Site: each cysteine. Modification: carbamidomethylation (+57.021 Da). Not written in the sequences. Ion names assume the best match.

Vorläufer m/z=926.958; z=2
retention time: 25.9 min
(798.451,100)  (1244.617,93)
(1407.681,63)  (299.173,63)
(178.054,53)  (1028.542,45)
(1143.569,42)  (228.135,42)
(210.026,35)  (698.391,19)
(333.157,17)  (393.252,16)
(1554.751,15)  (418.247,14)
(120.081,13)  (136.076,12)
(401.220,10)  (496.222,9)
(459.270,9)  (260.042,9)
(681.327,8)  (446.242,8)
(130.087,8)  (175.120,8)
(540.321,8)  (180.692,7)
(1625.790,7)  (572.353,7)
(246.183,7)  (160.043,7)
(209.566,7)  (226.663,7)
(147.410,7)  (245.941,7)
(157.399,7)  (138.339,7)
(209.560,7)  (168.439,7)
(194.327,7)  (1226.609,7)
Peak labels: 175.120: y1 +R, 459.270: y4 +NAV, 572.353: y5 +I, 798.451: y7 +PE, 1028.542: y9 +TE, 1143.569: y10 +D, 1244.617: y11 +T, 1407.681: y12 +Y, 1554.751: y13 +F, 1625.790: y14 +A, 228.135: b2 +IN, 299.173: b3 +A, 446.242: b4 +F, 1226.609: y11-H2O, 418.247: a4, 333.157: int NAF, 496.222: int NAFY, 120.081: F immonium, 136.076: Y immonium
Potential peptides:
* INAFYTDTEPEINAVR (99%)
Formula: C82H125N21O28 | Matched intensity: 70% | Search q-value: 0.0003 | Species: Kuenenia stuttgartiensis | Cleavage: one end was not made by the enzyme

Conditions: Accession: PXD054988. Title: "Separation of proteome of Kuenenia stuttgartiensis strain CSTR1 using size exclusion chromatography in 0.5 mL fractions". The origin of the sample is Candidatus Kuenenia stuttgartensis. French press lysis, SEC (Superdex 200, 100 mM ammonium bicarbonate), GAPDH internal standard, DTT/IAA, trypsin digestion, C18 desalting, nano-LC-MS/MS on Orbitrap Fusion, 60 min gradient. Proteins were digested with trypsin. Instrument: Orbitrap Fusion, HCD.